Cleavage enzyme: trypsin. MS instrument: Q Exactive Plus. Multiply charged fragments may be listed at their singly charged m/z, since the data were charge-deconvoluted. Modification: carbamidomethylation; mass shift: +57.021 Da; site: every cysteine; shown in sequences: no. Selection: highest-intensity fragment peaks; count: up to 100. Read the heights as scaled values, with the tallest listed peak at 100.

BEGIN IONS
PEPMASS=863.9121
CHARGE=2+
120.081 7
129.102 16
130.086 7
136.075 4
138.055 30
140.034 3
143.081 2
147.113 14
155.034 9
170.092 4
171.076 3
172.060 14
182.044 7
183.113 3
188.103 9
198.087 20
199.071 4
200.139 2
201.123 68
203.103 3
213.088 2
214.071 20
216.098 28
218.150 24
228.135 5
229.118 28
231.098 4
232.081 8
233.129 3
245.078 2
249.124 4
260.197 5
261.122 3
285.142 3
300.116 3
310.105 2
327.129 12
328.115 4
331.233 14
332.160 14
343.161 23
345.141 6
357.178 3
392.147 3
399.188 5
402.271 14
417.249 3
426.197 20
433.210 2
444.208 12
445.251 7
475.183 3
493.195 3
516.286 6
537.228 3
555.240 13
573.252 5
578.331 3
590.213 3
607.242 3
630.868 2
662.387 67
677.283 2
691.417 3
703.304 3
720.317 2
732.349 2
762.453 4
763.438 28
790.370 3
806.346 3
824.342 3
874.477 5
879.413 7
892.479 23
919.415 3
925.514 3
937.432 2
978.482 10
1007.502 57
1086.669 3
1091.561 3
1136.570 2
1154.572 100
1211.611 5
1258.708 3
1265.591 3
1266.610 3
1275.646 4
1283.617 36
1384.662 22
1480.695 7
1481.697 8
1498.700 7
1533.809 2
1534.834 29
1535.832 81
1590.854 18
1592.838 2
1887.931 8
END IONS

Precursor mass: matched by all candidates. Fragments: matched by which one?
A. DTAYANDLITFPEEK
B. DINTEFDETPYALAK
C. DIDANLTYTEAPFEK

B
b and y ions matched to peaks: 2 for A, 17 for B and 3 for C.

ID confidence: high
Ion assignments: 1154.572: y10; 201.123: a2; 662.387: y6; 1007.502: y9; 1283.617: y11; 216.098: internal-NT; 763.438: y7; 229.118: b2; 218.150: y2; 892.479: y8; 343.161: b3; 1384.662: y12; 198.087: internal-NT-H2O; 426.197: b4-H2O; 129.102: y1-H2O; 331.233: y3; 147.113: y1; 402.271: y4; 332.160: internal-PYA; 555.240: b5-H2O; 444.208: b4; 327.129: internal-NTE-H2O; 188.103: internal-NT-CO; 1481.697: y13-H2O isotope; 1480.695: y13-H2O; 1498.700: y13; 120.081: imm F; 130.086: y1-NH3; 345.141: internal-NTE; 573.252: b5; 228.135: internal-IN; 231.098: internal-TE; 136.075: imm Y; 261.122: internal-PY; 493.195: internal-TEFD; 233.129: internal-PY-CO; 203.103: internal-TE-CO; 392.147: internal-EFD; 1136.570: y10-H2O; 433.210: internal-TPYA; 245.078: internal-DE; 213.088: internal-TE-H2O; 720.317: b6; 200.139: y2-H2O